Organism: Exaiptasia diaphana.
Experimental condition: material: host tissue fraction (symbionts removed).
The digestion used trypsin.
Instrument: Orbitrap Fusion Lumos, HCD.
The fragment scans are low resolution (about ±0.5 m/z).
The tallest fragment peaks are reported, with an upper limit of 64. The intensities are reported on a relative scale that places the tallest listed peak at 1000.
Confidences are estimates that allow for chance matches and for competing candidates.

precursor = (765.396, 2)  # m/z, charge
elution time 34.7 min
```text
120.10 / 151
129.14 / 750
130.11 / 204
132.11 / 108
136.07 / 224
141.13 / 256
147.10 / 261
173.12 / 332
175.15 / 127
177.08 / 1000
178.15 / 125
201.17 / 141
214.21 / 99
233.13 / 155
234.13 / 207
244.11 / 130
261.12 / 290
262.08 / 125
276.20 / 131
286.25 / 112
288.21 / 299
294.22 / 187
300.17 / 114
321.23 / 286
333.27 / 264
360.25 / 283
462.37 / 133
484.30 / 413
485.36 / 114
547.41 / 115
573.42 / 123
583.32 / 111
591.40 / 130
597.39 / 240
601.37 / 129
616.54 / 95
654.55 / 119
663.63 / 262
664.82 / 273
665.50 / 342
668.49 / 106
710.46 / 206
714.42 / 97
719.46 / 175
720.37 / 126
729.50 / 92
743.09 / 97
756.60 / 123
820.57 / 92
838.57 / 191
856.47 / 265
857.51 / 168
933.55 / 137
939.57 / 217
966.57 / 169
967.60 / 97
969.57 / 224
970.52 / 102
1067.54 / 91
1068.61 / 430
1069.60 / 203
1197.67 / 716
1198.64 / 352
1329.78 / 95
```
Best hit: [Carbamidomethyl]-FKEETQLLYSSK
How sure: fairly high, 90%
Other possibilities: n/a
Chemical formula: C69H108N16O23; Bonds covered: 11 of 11; Organism: Exaiptasia diaphana; Measured neutral mass: 1528.777 Da; Stretches of unproven order: none
Explained peaks:
immonium F 120.10
y_1-H2O 129.14
immonium Y 136.07
y_1 147.10
a_1 177.08
y_2 234.13
y_3 321.23
b_2 333.27
b_3 462.37
y_4 484.30
y_4 M+1 485.36
b_4 591.40
y_5 597.39
y_11²⁺ 663.63
y_6 710.46
prec-H2O²⁺ 756.60
b_6 or y_7-H2O 820.57
y_7 838.57
b_7 933.55
y_8 939.57
y_9 1068.61
y_9 M+1 1069.60
y_10 1197.67
y_10 M+1 1198.64